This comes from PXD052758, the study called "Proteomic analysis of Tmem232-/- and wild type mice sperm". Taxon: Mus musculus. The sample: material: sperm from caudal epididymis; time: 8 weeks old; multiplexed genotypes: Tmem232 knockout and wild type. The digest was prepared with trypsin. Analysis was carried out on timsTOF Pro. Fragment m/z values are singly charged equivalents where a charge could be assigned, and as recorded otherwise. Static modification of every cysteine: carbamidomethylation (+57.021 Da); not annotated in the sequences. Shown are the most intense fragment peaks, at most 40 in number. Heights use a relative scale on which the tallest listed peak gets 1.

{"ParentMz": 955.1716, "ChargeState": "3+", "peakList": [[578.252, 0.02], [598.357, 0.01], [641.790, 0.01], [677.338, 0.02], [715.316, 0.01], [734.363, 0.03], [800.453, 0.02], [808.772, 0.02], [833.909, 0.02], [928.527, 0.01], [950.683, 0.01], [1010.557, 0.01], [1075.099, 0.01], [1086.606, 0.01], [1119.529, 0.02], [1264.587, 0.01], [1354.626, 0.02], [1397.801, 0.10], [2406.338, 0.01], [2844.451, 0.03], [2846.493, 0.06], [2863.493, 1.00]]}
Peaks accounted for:
y7 800.453
y10 +TGK 1086.606
y13 +PTI 1397.801
y19 2+ 1075.099
b5 578.252
b6 +H 715.316
b9 +QLY 1119.529
b10 2+ +Y 641.790
b10-H2O 1264.587
precursor 2863.493
Call: EDPVHHQLYYALPTITGKPVDTQLK
Confidence: strong
Mods: none
Precursor error: +0.5 ppm
Matched intensity: 83%
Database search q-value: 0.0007
From protein: Leucine rich repeat containing 37 (Lrrc37, A2A9H6)
Location: 186-210
Neutral mass: 2862.493 Da
Stretches of unproven order: E1-H5, Q7-Y9, A11-L12, P13-I15, T16-K18, P19-K25